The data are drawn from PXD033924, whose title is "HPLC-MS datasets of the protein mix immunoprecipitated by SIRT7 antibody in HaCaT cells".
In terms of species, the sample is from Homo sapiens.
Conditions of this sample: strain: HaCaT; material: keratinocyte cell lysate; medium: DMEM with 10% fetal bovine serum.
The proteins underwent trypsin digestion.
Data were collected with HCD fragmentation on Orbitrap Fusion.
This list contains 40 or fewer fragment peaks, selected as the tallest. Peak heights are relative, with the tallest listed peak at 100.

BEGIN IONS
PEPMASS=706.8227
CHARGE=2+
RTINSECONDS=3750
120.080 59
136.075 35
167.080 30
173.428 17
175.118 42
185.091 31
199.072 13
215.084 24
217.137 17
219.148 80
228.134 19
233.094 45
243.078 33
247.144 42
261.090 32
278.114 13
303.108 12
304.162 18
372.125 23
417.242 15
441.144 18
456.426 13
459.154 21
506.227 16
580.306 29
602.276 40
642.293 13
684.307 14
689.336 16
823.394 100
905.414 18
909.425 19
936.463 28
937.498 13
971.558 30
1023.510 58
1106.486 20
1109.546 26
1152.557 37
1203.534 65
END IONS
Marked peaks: 136.075 [imm Y] | 175.118 [y1] | 233.094 [a2] | 243.078 [b2-H2O] | 261.090 [b2] | 304.162 [y2] | 372.125 [b3-H2O] | 417.242 [y3] | 459.154 [b4-H2O] | 580.306 [y4] | 642.293 [y10²⁺] | 823.394 [y6] | 936.463 [y7] | 1023.510 [y8] | 1152.557 [y9]
First choice: EMESIDQYIER (99%)
Modified residues: none
Calculated mass: 1411.6289 Da
Taxon: Homo sapiens
Observed mass: 1411.631 Da
Order not shown by the fragments: D6-Q7